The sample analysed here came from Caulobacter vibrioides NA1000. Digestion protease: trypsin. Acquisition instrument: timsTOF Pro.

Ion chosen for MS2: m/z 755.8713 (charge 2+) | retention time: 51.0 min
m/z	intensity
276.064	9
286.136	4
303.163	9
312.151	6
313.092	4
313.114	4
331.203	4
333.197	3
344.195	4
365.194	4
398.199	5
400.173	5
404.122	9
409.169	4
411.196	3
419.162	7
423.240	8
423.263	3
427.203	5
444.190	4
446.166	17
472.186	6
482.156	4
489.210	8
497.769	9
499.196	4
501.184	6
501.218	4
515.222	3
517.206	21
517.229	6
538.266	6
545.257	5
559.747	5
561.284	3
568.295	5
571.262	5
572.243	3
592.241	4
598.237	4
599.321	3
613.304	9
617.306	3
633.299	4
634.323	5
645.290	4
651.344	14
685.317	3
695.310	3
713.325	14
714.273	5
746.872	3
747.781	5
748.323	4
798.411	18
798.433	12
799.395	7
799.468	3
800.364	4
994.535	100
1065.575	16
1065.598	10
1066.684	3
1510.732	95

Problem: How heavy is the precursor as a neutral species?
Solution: Multiplying (m/z − 1.00728) by 2 gives a neutral mass of 1509.728 Da.

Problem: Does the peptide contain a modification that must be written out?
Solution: Yes - carbamidomethylation on C4.

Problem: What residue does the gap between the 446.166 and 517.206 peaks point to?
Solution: Gap of 71.040 observed, consistent with residue mass 71.037 for alanine (A).

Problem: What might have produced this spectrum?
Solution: LGDC[Carbamidomethyl]APVFLDFTR
Confidence in the match: 0.99
Other candidates: none close

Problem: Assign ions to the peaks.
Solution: {"y3": 423.240, "y4": 538.266, "y5": 651.344, "y6": 798.411, "y8": 994.535, "y8^2": 497.769, "y9": 1065.575, "y10^2": 613.304, "b3": 286.136, "b4": 446.166, "b5": 517.206, "b7": 713.325, "y5-NH3": 634.323, "b5-H2O": 499.196, "b7-H2O": 695.310, "a5": 489.210, "parent-H2O^2": 746.872, "parent": 1510.732, "DC[Carbamidomethyl] internal": 276.064, "PVF internal": 344.195, "GDC[Carbamidomethyl]A internal": 404.122}

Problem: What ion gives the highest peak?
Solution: m/z 994.535 is y8: the last 8 residues (PVFLDFTR), charge 1+.

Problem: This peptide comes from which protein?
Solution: tRNA (guanine-N(7)-)-methyltransferase (trmB, B8GX04), residues 213 to 225.

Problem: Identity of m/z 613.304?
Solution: The ion observed at m/z 613.304 is y10^2. It represents the last 10 residues (CAPVFLDFTR), charge 2+.